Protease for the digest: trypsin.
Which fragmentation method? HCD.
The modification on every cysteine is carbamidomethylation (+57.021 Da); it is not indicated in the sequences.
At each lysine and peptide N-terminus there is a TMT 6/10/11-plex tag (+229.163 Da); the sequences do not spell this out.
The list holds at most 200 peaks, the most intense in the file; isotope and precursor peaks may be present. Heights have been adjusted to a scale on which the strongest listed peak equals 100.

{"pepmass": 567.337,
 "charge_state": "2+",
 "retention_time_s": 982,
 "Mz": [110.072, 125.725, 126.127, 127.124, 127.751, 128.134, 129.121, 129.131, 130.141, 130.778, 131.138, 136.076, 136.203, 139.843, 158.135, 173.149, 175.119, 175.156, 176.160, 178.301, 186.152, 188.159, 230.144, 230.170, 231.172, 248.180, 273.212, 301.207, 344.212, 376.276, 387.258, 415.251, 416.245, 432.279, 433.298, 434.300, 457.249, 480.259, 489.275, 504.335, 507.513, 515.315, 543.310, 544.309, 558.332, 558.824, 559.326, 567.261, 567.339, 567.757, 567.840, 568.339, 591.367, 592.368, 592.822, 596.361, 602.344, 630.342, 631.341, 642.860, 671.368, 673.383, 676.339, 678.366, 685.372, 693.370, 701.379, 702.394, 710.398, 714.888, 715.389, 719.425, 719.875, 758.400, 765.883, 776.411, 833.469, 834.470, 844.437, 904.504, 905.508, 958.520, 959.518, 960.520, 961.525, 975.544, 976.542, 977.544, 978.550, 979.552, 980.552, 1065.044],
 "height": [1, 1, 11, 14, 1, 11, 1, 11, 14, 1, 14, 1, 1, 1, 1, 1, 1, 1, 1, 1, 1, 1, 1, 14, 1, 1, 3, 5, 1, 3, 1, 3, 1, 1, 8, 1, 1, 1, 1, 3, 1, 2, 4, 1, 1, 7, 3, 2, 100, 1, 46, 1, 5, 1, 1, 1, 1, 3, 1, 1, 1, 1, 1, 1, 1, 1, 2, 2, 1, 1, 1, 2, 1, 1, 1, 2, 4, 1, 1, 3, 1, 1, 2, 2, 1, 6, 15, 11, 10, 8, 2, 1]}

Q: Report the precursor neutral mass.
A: Subtract 1.00728 from the m/z and multiply the result by 2: 1132.659 Da.

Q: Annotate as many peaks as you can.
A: 126.127 reporter ion | 127.124 reporter ion | 128.134 reporter ion | 129.131 reporter ion | 130.141 reporter ion | 131.138 reporter ion | 230.170 intact tag | 231.172 intact tag isotope | 273.212 a1 | 301.207 b1 | 376.276 y1 | 387.258 a2 | 415.251 b2 | 433.298 y2 | 434.300 y2 isotope | 504.335 y3 | 515.315 a3 | 543.310 b3 | 544.309 b3 isotope | 558.332 p-H2O++ | 558.824 p-NH3++ | 559.326 p-NH3++ isotope | 567.339 p++ | 567.840 p++ isotope | 568.339 p++ 2nd isotope | 591.367 y4 | 592.368 y4 isotope | 602.344 a4 | 630.342 b4 | 631.341 b4 isotope | 673.383 a5 | 701.379 b5 | 702.394 y5-NH3 | 719.425 y5 | 758.400 b6 | 833.469 y6 | 834.470 y6 isotope

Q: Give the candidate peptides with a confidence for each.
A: ANQSAGK (99%)